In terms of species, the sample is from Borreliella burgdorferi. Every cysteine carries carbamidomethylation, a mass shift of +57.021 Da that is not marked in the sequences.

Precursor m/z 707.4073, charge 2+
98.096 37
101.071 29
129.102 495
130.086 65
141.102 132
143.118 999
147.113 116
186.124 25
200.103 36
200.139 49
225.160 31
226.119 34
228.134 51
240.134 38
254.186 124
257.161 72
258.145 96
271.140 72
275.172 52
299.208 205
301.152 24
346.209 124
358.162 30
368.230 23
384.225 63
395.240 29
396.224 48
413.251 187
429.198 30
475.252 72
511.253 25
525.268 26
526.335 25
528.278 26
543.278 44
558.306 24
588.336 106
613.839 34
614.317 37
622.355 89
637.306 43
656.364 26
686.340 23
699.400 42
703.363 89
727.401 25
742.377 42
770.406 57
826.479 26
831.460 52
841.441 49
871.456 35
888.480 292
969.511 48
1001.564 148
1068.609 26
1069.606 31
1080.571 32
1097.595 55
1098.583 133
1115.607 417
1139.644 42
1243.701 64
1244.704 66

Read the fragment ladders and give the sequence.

At charge 2+, a precursor m/z of 707.4073 gives a neutral mass of 1412.800 Da.

In the y series, reading runs from the C-terminus and begins at water plus a proton (19.018):
y1 147.113: +128.095 = K
y2 275.172: +128.059 = Q
y3 346.209: +71.037 = A
y4 475.252: +129.043 = E
y5 588.336: +113.084 = L/I
y6 703.363: +115.027 = D
y7 831.460: +128.097 = K
y8 888.480: +57.020 = G
y9 1001.564: +113.084 = L/I
From the final y ion to the full peptide (MH+): 412.24 = a stretch that the mass alone does not identify

These singly charged ions give only part of the sequence: [412.24 Da]LGKDLEAQK. Each L may be isoleucine.

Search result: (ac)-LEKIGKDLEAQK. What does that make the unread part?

412.24 = (ac)-LEK (calculated 412.232)
Whole peptide: calculated 1412.787 Da, measured 1412.800.

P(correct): 90%
What each peak is: 129.102 (y1-H2O) | 888.480 (y8) | 299.208 (KIG internal) | 1001.564 (y9) | 346.209 (y3) | 147.113 (y1) | 588.336 (y5) | 258.145 (y2-NH3) | 703.363 (y6) | 475.252 (y4) | 257.161 (y2-H2O) | 130.086 (y1-NH3) | 275.172 (y2) | 831.460 (y7) | 871.456 (y8-NH3) | 429.198 (DLEA internal) | 358.162 (DLE internal) | 101.071 (imm(Q)) | 301.152 (GKD internal) | 686.340 (y6-NH3)